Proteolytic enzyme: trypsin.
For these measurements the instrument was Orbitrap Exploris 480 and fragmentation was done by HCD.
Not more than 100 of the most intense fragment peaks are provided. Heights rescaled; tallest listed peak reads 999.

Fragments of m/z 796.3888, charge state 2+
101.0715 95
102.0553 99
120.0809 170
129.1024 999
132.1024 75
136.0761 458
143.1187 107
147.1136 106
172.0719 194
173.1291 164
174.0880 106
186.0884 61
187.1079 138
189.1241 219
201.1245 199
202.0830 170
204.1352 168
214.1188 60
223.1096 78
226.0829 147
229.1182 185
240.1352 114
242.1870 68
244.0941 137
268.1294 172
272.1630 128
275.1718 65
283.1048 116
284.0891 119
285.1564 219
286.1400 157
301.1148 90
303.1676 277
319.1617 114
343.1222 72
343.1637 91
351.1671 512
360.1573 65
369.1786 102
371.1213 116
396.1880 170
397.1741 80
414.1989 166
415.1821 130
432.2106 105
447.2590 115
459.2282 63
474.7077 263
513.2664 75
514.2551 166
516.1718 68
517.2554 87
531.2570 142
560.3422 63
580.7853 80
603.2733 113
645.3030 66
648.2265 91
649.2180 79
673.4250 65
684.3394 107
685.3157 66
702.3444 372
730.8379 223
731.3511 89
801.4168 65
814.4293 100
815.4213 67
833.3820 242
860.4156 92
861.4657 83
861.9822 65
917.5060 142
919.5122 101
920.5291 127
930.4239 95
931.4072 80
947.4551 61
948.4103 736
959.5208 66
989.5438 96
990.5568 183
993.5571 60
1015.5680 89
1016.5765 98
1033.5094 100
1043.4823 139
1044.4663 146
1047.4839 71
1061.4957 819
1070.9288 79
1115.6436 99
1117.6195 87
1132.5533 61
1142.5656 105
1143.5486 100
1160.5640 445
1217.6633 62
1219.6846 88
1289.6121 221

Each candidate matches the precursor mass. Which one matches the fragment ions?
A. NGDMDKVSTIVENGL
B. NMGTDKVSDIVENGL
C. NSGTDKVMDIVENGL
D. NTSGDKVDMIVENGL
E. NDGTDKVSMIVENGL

Choose C, NSGTDKVMDIVENGL.

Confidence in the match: confident, 99%
Fragment ions: 102.06: immonium E | 132.10: y(1) | 172.07: NG internal | 174.09: a(2) | 189.12: y(2) | 201.12: DI-CO internal | 202.08: b(2) | 226.08: EN-H2O internal | 229.12: DI internal | 244.09: EN internal | 283.10: ENG-H2O internal | 285.16: y(3)-H2O | 286.14: y(3)-NH3 | 301.11: ENG internal | 303.17: y(3) | 343.12: b(4)-NH3 | 343.16: b(7)-NH3²⁺ | 360.16: b(4) | 414.20: y(4)-H2O | 415.18: y(4)-NH3 | 432.21: y(4) | 459.23: VMDI internal | 474.71: b(9)²⁺ | 513.27: y(5)-H2O | 514.26: y(5)-NH3 | 531.26: b(10)²⁺ | 580.79: b(11)²⁺ | 603.27: b(6) | 645.30: b(12)²⁺ | 684.34: b(7)-H2O | 685.32: b(7)-NH3 | 702.34: b(7) | 730.84: b(14)²⁺ | 833.38: b(8) | 948.41: b(9) | 1043.48: b(10)-H2O | 1044.47: b(10)-NH3 | 1061.50: b(10) | 1142.57: b(11)-H2O | 1143.55: b(11)-NH3 | 1160.56: b(11) | 1289.61: b(12)